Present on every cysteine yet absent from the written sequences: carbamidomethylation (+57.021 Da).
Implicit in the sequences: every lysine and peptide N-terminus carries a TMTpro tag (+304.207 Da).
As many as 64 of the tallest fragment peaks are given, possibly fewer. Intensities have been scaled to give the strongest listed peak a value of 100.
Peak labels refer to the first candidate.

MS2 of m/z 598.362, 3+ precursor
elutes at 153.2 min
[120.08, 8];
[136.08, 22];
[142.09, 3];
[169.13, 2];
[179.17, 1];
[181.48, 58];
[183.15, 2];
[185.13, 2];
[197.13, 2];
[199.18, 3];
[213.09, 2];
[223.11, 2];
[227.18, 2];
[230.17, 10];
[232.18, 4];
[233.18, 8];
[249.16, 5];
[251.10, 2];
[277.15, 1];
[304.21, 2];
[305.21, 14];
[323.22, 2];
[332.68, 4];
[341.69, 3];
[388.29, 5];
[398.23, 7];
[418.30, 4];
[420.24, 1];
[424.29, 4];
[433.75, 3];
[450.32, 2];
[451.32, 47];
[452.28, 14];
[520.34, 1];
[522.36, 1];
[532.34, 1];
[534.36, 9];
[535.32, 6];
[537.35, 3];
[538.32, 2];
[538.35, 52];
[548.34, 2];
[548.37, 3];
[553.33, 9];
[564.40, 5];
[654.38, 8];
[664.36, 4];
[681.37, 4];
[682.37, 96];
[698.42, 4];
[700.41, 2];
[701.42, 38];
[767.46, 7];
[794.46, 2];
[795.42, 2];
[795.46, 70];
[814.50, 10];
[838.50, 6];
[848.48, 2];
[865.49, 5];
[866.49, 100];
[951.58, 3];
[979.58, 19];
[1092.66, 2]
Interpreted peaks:
120.08,imm F
136.08,imm Y
185.13,internal LA
199.18,internal IL-CO
223.11,internal YS-CO
227.18,internal IL
249.16,internal LY-CO
251.10,internal YS
277.15,internal LY
305.21,intact tag
424.29,a1
451.32,y1
452.28,b1
520.34,y2-H2O
535.32,b2-H2O
538.35,y2
553.33,b2
654.38,a3
664.36,b3-H2O
682.37,b3
701.42,y3
767.46,a4
795.46,b4
814.50,y4
838.50,a5
848.48,b5-H2O
866.49,b5
951.58,a6
979.58,b6
1092.66,b7
Putative peptide: FTELAILYSK
Conf.: 99%
Mods: only the fixed ones
Molecular formula: C73[13C]14H139N13[15N]4O22
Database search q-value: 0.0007
Termini: one end was not made by the enzyme
Order not fixed by the main ion series: none

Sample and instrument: Species in the dataset: Homo sapiens and Mus musculus. Sample details: run type: fraction series; material: hippocampus; tmt channels: wild type and Crbn knockout mice (4 each); fraction: 10. Digestion enzyme: trypsin. Tandem mass spectra were obtained on Orbitrap Eclipse by means of HCD fragmentation.